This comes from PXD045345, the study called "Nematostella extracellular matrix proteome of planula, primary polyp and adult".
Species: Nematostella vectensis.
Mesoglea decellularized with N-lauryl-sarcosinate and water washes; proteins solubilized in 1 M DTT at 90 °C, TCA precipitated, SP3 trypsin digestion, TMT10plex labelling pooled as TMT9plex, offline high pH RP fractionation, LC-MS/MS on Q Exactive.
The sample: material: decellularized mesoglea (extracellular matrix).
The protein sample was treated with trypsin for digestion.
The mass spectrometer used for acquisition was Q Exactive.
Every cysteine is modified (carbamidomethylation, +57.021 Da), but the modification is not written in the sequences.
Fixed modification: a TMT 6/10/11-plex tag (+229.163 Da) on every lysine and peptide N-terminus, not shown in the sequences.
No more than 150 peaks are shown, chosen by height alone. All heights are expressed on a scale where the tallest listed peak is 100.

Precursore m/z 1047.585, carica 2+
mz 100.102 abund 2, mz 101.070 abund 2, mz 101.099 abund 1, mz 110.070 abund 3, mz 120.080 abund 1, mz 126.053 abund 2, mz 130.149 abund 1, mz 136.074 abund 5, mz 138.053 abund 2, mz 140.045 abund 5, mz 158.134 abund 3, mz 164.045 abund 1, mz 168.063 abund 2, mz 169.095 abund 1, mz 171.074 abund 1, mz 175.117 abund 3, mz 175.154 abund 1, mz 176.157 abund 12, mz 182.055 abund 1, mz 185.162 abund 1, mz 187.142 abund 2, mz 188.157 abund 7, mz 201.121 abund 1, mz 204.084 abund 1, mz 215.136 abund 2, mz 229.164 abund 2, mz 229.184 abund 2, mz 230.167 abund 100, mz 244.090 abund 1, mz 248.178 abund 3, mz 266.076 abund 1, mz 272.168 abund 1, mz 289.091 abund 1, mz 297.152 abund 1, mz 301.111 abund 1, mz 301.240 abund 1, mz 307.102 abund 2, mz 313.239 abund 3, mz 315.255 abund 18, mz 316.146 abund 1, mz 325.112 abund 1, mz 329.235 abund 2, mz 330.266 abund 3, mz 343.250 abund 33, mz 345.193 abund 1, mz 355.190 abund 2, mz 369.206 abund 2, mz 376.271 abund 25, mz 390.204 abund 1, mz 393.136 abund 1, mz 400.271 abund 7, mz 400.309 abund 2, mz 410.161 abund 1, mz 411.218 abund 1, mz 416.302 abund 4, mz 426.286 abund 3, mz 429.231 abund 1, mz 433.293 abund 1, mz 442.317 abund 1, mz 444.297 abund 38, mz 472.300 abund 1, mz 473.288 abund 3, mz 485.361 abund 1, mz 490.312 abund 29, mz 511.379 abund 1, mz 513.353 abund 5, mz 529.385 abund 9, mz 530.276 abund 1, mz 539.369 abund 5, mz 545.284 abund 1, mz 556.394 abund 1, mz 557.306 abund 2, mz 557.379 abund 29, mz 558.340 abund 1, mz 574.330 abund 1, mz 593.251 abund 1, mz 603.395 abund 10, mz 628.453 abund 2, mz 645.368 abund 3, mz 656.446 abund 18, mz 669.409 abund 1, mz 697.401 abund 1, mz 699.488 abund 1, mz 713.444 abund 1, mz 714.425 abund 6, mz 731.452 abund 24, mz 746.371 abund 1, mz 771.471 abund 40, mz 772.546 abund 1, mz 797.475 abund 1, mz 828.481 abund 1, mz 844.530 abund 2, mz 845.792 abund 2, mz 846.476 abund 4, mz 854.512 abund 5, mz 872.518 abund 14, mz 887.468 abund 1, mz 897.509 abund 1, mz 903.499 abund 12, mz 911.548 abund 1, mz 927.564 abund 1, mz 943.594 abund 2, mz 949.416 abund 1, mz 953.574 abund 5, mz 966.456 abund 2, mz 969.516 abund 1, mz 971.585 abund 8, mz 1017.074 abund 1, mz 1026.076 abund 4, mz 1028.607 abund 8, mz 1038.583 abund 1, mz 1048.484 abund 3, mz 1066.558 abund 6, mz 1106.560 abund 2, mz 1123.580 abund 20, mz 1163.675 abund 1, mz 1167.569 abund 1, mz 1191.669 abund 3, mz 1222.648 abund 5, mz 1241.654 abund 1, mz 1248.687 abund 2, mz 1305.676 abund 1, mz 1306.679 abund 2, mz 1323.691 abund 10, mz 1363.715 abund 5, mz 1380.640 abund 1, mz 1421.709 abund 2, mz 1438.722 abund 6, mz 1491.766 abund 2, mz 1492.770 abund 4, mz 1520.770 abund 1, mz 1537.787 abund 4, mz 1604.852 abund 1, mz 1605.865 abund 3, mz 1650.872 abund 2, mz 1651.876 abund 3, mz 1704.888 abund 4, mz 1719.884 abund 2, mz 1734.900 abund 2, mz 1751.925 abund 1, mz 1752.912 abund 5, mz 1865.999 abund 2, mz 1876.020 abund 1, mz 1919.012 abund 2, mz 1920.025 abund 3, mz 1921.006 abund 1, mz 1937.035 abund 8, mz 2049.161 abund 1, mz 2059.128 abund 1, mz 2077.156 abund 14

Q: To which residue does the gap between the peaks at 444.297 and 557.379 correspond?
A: The observed gap, 113.082, agrees with the residue mass of leucine or isoleucine (L/I), 113.084.

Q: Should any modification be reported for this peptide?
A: No reportable modification.

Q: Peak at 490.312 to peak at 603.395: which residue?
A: They sit 113.083 apart, and that matches leucine or isoleucine (L/I) (residue mass 113.084).

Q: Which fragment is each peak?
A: y1 +K 376.27, y2 +N 490.31, y3 +I 603.40, y4 +Q 731.45, y5 +D 846.48, y6 +G 903.50, y7 +Y 1066.56, y8 +G 1123.58, y9 +V 1222.65, y10 +T 1323.69, y11 +D 1438.72, y12 +V 1537.79, y13 +I 1650.87, y14 +T 1751.93, b1 +L 343.25, b2 +T 444.30, b3 +I 557.38, b4 +V 656.45, b5 +D 771.47, b6 +T 872.52, b7 +V 971.59, b8 +G 1028.61, b9 +Y 1191.67, b10 +G 1248.69, b11 +D 1363.72, b12 +Q 1491.77, b13 +I 1604.85, y2-H2O 472.30, y2-NH3 473.29, y4-H2O 713.44, y4-NH3 714.43, y8-NH3 1106.56, y10-H2O 1305.68, y10-NH3 1306.68, y12-NH3 1520.77, y14-NH3 1734.90, b2-H2O 426.29, b3-H2O 539.37, b6-H2O 854.51, b7-H2O 953.57, a1 315.26, a2 416.30, a3 529.39, a4 628.45, a6 844.53, a7 943.59, a9 1163.68, prec-H2O 2+ 1038.58, internal-TI-CO 187.14, internal-TV 201.12, internal-TI 215.14, internal-DQ 244.09, internal-GDQ 301.11, internal-VDT 316.15, internal-GYGD 393.14, internal-TIVD 429.23, imm Q 101.07, imm Y 136.07, intact tag 230.17

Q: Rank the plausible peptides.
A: LTIVDTVGYGDQINK [90%]

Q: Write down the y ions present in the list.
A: y1, y2, y3, y4, y5, y6, y7, y8, y9, y10, y11, y12, y13 and y14.

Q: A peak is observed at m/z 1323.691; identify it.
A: m/z 1323.691 = y10; the last 10 residues (TVGYGDQINK), charge 1+.

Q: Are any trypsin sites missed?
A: It has none.

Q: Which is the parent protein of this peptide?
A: Septin (NEMVEDRAFT_v1g169560, A7SE59), residues 99 to 113.